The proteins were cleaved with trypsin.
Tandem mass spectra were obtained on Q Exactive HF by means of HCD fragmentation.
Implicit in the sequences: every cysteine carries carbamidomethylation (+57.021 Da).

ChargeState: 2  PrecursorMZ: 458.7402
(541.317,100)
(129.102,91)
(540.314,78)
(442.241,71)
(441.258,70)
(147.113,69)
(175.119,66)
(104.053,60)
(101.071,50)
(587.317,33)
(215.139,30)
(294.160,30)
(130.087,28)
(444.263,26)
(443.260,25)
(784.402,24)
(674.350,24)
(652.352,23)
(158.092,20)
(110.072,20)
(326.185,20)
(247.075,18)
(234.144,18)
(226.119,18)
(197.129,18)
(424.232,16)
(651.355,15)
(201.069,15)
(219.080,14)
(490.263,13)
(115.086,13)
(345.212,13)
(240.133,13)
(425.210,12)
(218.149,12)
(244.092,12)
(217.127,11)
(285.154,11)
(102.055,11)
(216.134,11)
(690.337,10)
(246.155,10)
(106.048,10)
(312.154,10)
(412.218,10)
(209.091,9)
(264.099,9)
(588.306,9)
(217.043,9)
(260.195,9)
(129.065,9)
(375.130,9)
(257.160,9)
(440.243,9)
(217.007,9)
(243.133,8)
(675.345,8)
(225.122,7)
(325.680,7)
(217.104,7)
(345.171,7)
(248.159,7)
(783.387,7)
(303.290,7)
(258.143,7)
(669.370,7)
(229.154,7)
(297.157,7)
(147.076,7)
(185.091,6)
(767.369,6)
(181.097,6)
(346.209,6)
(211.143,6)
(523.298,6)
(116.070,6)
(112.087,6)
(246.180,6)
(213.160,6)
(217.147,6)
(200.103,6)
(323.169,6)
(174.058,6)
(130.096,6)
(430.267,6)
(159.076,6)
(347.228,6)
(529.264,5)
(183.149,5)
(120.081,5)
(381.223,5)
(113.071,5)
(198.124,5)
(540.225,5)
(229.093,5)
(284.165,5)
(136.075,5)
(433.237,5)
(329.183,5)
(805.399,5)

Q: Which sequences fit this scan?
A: ELSPGSAQK
Match probability: 99%

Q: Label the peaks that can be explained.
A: y1 (147.113), y3 (346.209), y4 (433.237), y4^2 (217.127), y5 (490.263), y6 (587.317), y6^2 (294.160), y7 (674.350), b2 (243.133), y1-H2O (129.102), y1-NH3 (130.087), y2-H2O (257.160), y2-NH3 (258.143), y3-NH3 (329.183), y6-H2O^2 (285.154), b2-H2O (225.122), b3-H2O (312.154), a1 (102.055), a2 (215.139), immonium Q (101.071)

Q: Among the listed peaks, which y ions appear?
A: y1, y3, y4, y5, y6 and y7.

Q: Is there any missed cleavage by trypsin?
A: None.